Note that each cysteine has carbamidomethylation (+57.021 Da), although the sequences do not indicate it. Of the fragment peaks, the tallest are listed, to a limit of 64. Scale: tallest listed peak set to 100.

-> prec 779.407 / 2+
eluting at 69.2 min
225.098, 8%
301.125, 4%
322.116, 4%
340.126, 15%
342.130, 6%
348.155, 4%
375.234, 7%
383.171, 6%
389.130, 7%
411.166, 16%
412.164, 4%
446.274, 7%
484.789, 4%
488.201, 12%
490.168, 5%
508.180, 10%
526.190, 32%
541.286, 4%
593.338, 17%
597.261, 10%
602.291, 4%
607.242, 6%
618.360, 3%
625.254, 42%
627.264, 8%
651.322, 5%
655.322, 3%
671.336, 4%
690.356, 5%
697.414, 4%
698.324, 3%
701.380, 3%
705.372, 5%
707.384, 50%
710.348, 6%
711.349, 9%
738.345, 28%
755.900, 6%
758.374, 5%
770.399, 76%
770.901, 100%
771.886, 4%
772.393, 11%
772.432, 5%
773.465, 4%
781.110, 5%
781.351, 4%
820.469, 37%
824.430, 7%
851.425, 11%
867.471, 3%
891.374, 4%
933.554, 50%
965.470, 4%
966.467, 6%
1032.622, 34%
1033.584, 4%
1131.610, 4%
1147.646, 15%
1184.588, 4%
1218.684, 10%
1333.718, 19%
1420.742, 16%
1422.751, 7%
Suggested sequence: HSDADVLINFASLR, 0.99
PTMs: none
Calculated mass: 1556.7947 Da
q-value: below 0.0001
Order not shown by the fragments: S12-R14
Matched peaks:
  375.234 y3
  446.274 y4
  593.338 y5
  707.384 y6
  820.469 y7
  933.554 y8
  1032.622 y9
  1147.646 y10
  1218.684 y11
  1333.718 y12
  1420.742 y13
  225.098 b2
  340.126 b3
  411.166 b4
  526.190 b5
  625.254 b6
  738.345 b7
  851.425 b8
  965.470 b9
  690.356 y6-NH3
  322.116 b3-H2O
  508.180 b5-H2O
  607.242 b6-H2O
  383.171 a4
  597.261 a6
  710.348 a7
  770.399 prec-H2O 2+
  770.901 prec-NH3 2+
  389.130 int SDAD

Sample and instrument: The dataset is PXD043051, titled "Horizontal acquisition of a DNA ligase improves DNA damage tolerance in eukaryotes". The sample comes from Adineta vaga. Sample details: material: whole animal soluble protein extract. Protein cleavage by trypsin. The instrument was timsTOF Pro.